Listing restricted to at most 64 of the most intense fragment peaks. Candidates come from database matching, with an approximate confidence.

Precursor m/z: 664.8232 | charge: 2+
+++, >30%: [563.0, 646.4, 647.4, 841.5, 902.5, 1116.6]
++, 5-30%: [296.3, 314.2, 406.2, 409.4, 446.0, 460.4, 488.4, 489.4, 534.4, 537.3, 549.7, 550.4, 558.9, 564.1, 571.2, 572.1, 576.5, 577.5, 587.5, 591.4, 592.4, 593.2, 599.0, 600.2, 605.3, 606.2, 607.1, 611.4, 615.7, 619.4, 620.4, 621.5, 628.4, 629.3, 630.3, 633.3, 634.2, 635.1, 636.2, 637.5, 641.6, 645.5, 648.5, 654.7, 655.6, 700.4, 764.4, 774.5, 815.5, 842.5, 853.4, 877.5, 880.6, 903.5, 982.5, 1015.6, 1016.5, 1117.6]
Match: VITISDYSEC[+71.0371]K, probability 0.70
Precursor neutral mass: 1327.632 Da
Labelled peaks: b3-H2O at 296.3 | b3 at 314.2 | b4-H2O at 409.4 | y4 at 537.3 | y9²⁺ at 558.9 | b6-H2O at 611.4 | b6 at 629.3 | b6 isotope at 630.3 | y5 at 700.4 | b7-H2O at 774.5 | y6 at 815.5 | y7 at 902.5 | y7 isotope at 903.5 | y8 at 1015.6 | y8 isotope at 1016.5 | y9 at 1116.6 | y9 isotope at 1117.6

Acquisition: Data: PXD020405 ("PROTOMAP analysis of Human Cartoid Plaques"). The origin of the sample is Homo sapiens. Conditions of this sample: material: carotid atherosclerotic plaque tissue; clinical group: carotid atherosclerosis; method: SDS-PAGE in-gel tryptic digest, label-free LC-MS/MS; fraction: gel band 11. Digested with trypsin. The experiment used CID for fragmentation. Fragments were measured at unit resolution, so match them within 0.5 m/z.